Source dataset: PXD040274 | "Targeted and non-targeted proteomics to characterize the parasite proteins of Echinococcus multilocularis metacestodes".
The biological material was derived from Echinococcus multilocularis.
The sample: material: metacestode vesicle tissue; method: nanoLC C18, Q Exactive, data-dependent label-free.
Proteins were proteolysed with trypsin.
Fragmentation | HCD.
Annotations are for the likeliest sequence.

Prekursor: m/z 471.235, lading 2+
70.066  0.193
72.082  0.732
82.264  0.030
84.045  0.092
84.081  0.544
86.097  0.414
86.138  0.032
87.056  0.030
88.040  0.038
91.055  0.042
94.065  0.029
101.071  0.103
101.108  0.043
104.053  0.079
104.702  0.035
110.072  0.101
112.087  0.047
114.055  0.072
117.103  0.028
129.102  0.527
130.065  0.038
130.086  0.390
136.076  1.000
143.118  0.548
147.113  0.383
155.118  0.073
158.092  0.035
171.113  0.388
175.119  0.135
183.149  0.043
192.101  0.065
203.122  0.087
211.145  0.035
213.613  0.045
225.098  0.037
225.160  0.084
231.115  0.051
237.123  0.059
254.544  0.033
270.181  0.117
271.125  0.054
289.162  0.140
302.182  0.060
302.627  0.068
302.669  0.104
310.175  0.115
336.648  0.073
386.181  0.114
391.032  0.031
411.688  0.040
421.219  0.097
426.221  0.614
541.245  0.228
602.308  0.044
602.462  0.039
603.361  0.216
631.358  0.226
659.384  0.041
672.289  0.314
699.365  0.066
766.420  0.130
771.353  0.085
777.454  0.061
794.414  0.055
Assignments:
  175.119 y1
  289.162 y3
  426.221 y4
  213.613 y4^2
  541.245 y5
  271.125 y5^2
  672.289 y6
  336.648 y6^2
  771.353 y7
  386.181 y7^2
  171.113 b2
  270.181 b3
  158.092 y1-NH3
  143.118 a2
  203.122 internal-VM-CO
  231.115 internal-VM
  72.082 V immonium
  86.097 L/I immonium
  88.040 D immonium
  104.053 M immonium
  110.072 H immonium
  112.087 R-NH3 immonium
Best hit: GLVMDHGGR [near certain]
Theoretical neutral mass: 940.4549 Da
Protein: T complex protein 1 subunit zeta (EmuJ_000140900, A0A077RCZ4)
Protein's organism: Echinococcus multilocularis
Observed mass: 940.455 Da